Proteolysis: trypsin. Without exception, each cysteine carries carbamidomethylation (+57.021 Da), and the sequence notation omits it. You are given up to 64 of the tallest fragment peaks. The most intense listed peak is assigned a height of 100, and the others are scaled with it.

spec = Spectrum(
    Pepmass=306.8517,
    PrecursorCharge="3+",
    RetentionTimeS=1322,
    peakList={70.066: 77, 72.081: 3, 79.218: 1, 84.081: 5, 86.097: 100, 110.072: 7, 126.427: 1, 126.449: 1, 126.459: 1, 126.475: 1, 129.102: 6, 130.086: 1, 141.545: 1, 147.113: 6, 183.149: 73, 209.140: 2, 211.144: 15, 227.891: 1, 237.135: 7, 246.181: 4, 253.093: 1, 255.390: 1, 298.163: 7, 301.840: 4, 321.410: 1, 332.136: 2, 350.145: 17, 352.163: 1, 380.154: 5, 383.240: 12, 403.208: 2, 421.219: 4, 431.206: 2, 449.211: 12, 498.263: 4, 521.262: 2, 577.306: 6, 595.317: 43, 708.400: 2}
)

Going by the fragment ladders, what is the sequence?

The precursor ion at m/z 306.8517 carries charge 3+, so its neutral mass is 917.533 Da.

y series, reading in from the C-terminus, initial value water plus a proton (19.018):
y1 147.113: +128.095 = K
y2 246.181: +99.068 = V
y3 383.240: +137.059 = H
y4 498.263: +115.023 = D
y5 595.317: +97.054 = P
y6 708.400: +113.083 = L/I
Delta mass, final y ion to intact peptide (MH+): 210.14 = perhaps L/I + P (order unknown)

Partial sequence: [210.14]LPDHVK. Mass does not tell L from I, so L stands for either.

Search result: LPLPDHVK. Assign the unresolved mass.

210.14: LP, 210.137 by calculation
Its calculated mass is 917.533 Da, and the precursor gives 917.533.

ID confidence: confident, 99%
Fragment ions: 147.113 y(1), 246.181 y(2), 383.240 y(3), 498.263 y(4), 595.317 y(5), 298.163 y(5)++, 708.400 y(6), 211.144 b(2), 129.102 y(1)-H2O, 130.086 y(1)-NH3, 577.306 y(5)-H2O, 183.149 a(2), 209.140 int(HV-CO), 237.135 int(HV), 253.093 int(DH), 350.145 int(PDH), 352.163 int(DHV), 449.211 int(PDHV), 70.066 imm(P), 72.081 imm(V), 84.081 imm(K-NH3), 86.097 imm(L/I), 110.072 imm(H)